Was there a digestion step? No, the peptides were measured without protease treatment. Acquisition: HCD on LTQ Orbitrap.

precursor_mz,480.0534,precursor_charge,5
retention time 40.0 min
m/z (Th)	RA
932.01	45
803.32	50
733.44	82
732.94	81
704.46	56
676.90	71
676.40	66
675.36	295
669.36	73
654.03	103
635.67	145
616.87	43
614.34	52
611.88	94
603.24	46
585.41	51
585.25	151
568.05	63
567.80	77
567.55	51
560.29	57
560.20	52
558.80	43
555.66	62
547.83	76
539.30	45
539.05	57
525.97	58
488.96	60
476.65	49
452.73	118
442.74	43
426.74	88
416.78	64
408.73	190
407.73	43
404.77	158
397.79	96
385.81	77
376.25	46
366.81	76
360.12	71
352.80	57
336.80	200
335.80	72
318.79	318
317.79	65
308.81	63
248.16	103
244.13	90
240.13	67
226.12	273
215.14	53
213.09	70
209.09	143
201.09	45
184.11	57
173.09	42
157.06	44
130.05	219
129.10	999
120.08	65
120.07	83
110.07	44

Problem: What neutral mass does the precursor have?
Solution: 2395.231 Da, obtained as 5 × (m/z − 1.00728).

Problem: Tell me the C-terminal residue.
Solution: It is threonine (T).

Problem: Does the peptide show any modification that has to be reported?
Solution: Reportable modification: yes; acetylation on the N-terminus and oxidation on M6.

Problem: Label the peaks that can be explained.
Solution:
| m/z | ion |
|---|---|
| 675.36 | y17(3+) |
| 130.05 | b1 |
| 585.25 | b5 |
| 248.16 | y2 |
| 611.88 | y10(2+) |
| 120.07 | y1 |
| 733.44 | y12(2+) 13C |
| 732.94 | y12(2+) |
| 547.83 | y9(2+) |
| 676.90 | y11(2+) 13C |
| 360.12 | int. PDM(ox) |
| 676.40 | y11(2+) |
| 120.08 | imm. F |
| 416.78 | y7(2+) |
| 555.66 | y14(3+) |
| 488.96 | y12(3+) |
| 704.46 | y6 |
| 560.20 | int. PDM(ox)AE |
| 803.32 | b7 |
| 476.65 | parent-NH3(5+) |
| 376.25 | y3 |

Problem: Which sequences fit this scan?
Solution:
- (ac)-SDKPDM(ox)AEIEKFDKSKLKKT - 99%

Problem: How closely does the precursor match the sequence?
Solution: Theoretical m/z 480.0534; mass error +0.1 ppm.

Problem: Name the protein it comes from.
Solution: Thymosin beta-4 (TMSB4X, P62328), residues 2 to 21.

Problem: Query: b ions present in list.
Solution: b1, b5 and b7.

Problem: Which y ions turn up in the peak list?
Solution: y1, y2, y3, y6, y7, y9, y10, y11, y12, y14 and y17.